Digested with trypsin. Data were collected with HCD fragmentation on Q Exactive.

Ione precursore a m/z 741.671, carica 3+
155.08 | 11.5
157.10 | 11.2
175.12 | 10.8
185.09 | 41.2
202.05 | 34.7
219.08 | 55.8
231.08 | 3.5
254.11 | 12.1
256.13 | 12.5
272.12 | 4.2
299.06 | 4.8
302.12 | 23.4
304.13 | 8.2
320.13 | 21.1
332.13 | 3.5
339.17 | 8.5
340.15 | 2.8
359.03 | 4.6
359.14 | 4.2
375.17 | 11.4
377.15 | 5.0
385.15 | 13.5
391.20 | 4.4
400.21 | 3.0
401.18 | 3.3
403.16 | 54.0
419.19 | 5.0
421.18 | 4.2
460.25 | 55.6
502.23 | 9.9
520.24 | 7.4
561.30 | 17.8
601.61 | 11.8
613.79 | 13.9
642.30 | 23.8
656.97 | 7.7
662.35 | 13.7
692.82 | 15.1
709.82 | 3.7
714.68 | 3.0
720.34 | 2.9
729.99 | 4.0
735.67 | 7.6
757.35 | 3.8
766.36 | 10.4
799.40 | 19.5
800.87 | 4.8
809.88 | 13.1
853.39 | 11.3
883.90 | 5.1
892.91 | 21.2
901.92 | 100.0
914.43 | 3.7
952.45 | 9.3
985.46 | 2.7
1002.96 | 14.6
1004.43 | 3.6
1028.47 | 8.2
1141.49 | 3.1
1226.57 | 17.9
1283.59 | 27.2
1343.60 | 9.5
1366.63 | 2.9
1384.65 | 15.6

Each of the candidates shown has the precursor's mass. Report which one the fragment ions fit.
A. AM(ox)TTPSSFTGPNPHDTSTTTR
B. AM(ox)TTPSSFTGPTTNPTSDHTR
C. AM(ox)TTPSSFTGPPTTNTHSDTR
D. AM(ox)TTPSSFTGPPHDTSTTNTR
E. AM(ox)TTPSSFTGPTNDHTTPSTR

Option E: AM(ox)TTPSSFTGPTNDHTTPSTR. b and y ions matched: 16 for A, 17 for B, 17 for C, 16 for D and 23 for E.

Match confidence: 0.99
Assigned peaks: 155.08 [b2-CH4SO], 157.10 [int PS-CO], 175.12 [y1], 185.09 [int PS], 219.08 [b2], 254.11 [int PSS-H2O], 256.13 [b3-CH4SO], 272.12 [int PSS], 302.12 [b3-H2O], 320.13 [b3], 391.20 [y7-H2O^2], 400.21 [y7^2], 403.16 [b4-H2O], 419.19 [int PSSF], 421.18 [b4], 460.25 [y4], 520.24 [int PSSFT], 561.30 [y5], 613.79 [y11^2], 642.30 [y12^2], 662.35 [y6], 692.82 [y13^2], 720.34 [p-CH4SO^3], 735.67 [p-H2O^3], 757.35 [y14-H2O^2], 766.36 [y14^2], 799.40 [y7], 800.87 [y15-H2O^2], 809.88 [y15^2], 853.39 [y16^2], 892.91 [y17-H2O^2], 901.92 [y17^2], 914.43 [y8], 952.45 [y18^2], 1002.96 [y19^2], 1028.47 [y9], 1226.57 [y11], 1283.59 [y12], 1366.63 [y13-H2O], 1384.65 [y13]